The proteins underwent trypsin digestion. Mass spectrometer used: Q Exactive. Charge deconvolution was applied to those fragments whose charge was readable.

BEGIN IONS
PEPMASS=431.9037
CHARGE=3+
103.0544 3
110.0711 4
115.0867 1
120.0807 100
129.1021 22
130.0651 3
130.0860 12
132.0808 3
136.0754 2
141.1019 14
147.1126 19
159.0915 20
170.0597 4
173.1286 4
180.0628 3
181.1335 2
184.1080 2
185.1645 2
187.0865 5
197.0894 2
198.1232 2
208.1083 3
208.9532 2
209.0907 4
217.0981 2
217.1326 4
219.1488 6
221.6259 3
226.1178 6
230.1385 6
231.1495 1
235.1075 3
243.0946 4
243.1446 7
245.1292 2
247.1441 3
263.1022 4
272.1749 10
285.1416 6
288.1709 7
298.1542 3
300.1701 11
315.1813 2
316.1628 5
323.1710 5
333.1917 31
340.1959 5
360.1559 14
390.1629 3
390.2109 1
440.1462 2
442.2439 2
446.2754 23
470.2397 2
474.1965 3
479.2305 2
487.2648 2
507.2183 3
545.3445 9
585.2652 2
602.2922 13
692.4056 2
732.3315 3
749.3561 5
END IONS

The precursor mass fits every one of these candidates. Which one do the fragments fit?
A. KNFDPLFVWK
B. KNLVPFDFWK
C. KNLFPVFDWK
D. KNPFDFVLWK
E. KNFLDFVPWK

KNPFDFVLWK (D). Series b and y, matched ions: 6 for A, 3 for B, 3 for C, 10 for D and 4 for E.

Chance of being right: 0.99
Identified fragments: 147.1126 y1, 333.1917 y2, 446.2754 y3, 545.3445 y4, 692.4056 y5, 243.1446 b2, 340.1959 b3, 487.2648 b4, 602.2922 b5, 749.3561 b6, 129.1021 y1-H2O, 130.0860 y1-NH3, 315.1813 y2-H2O, 316.1628 y2-NH3, 226.1178 b2-NH3, 323.1710 b3-NH3, 470.2397 b4-NH3, 585.2652 b5-NH3, 732.3315 b6-NH3, 217.1326 int(PF-CO), 219.1488 int(FV-CO), 235.1075 int(FD-CO), 245.1292 int(PF), 247.1441 int(FV), 263.1022 int(FD), 272.1749 int(LW-CO), 300.1701 int(LW), 360.1559 int(PFD), 474.1965 int(NPFD), 120.0807 Imm-F, 159.0915 Imm-W